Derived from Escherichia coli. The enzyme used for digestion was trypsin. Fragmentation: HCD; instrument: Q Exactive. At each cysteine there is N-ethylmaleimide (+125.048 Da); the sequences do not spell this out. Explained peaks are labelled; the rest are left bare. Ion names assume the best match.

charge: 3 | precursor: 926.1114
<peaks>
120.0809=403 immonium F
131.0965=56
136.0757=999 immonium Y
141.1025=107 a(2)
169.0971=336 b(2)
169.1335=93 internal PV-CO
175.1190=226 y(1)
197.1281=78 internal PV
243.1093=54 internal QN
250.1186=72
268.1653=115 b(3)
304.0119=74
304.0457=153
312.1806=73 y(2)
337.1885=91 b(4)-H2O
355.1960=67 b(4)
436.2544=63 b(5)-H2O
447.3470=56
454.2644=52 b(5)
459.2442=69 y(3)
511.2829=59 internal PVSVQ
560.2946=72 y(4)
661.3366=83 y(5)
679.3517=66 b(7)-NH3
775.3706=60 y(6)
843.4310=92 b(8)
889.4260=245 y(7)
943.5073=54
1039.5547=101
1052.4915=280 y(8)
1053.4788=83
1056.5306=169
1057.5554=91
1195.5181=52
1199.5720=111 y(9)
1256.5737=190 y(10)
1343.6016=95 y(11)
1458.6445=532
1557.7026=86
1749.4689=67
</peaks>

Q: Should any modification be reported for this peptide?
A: No modifications to list.

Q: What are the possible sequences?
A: APVSVQNFVDYVNSGFYNNTTFHR, probability 0.99

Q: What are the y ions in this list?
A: y1, y2, y3, y4, y5, y6, y7, y8, y9, y10 and y11.

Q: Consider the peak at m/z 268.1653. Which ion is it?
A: The ion b(3) gives the peak at m/z 268.1653; it corresponds to the first 3 residues (APV), charge 1+.

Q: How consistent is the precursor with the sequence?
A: The m/z calculates to 926.1087, so the error is +3.0 ppm.